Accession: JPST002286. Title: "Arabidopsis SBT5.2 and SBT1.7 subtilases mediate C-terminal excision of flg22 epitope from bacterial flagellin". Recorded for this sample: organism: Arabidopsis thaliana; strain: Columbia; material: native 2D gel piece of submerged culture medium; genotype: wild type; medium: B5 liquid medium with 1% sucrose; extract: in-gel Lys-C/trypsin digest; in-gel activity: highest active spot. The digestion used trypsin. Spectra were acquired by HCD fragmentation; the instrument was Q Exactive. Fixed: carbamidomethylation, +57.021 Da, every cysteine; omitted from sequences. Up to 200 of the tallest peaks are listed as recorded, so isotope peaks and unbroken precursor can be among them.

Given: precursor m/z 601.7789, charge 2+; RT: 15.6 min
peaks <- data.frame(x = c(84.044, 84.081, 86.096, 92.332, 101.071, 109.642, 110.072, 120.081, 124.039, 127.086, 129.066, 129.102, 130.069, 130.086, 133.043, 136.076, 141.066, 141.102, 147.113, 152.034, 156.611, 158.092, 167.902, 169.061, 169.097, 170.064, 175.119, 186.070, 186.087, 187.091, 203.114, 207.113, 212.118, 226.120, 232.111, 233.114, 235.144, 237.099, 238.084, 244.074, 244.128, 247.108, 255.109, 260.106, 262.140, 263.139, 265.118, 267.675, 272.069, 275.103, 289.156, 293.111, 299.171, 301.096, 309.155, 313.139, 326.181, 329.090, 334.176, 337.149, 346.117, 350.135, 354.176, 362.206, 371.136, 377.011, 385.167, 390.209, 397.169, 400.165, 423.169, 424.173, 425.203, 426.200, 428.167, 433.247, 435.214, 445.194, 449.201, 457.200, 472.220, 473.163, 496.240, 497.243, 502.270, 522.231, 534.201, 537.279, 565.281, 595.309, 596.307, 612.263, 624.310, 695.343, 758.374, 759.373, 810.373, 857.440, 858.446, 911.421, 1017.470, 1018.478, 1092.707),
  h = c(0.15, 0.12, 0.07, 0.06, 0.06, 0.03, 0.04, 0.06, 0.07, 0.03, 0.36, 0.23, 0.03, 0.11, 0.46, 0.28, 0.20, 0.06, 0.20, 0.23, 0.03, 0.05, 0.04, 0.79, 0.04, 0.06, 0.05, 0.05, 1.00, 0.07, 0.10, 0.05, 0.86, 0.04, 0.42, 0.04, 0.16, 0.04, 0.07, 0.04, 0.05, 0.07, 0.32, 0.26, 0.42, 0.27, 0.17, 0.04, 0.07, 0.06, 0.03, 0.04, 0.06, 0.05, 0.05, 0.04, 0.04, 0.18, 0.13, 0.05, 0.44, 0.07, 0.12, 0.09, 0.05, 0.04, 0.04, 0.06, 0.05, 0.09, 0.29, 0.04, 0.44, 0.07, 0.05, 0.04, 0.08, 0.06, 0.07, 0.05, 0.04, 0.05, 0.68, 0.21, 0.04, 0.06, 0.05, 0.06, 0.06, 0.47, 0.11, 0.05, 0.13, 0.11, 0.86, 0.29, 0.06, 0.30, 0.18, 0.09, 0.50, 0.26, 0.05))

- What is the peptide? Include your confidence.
  GQCVYVAYDK
Certainty: 99%

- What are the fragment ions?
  [(84.044, "imm. Q-NH3"), (84.081, "imm. K-NH3"), (101.071, "imm. Q"), (129.102, "y1-H2O"), (130.086, "y1-NH3"), (133.043, "imm. C(cam)"), (136.076, "imm. Y"), (147.113, "y1"), (158.092, "a2"), (169.061, "b2-NH3"), (170.064, "b2-NH3 iso1"), (186.087, "b2"), (187.091, "b2 iso1"), (232.111, "int CV-CO"), (233.114, "int CV-CO iso1"), (235.144, "int VY-CO"), (244.128, "y2-H2O"), (260.106, "int CV"), (262.140, "y2"), (263.139, "int VY"), (289.156, "y5-H2O++"), (329.090, "b3-NH3"), (334.176, "int YVA"), (346.117, "b3"), (350.135, "int AYD"), (362.206, "int VYV"), (423.169, "int CVY"), (424.173, "int CVY iso1"), (425.203, "y3"), (433.247, "int VYVA"), (449.201, "int VAYD"), (496.240, "y4"), (497.243, "int YVAY"), (595.309, "y5"), (596.307, "y5 iso1"), (758.374, "y6"), (759.373, "y6 iso1"), (857.440, "y7"), (858.446, "y7 iso1"), (1017.470, "y8"), (1018.478, "y8 iso1")]

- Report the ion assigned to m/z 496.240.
  m/z 496.240, ion y4, the last 4 residues (AYDK), charge 1+.

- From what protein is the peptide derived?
  Stigma-specific STIG1-like protein 1 (At4g26880, Q9SZ28, Arabidopsis thaliana), residues 119 to 128 (not unique: other genes encoding it, 3).

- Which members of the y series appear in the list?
  y1, y2, y3, y4, y5, y6, y7 and y8.

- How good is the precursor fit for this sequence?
  The error is -0.4 ppm relative to the theoretical m/z of 601.7792.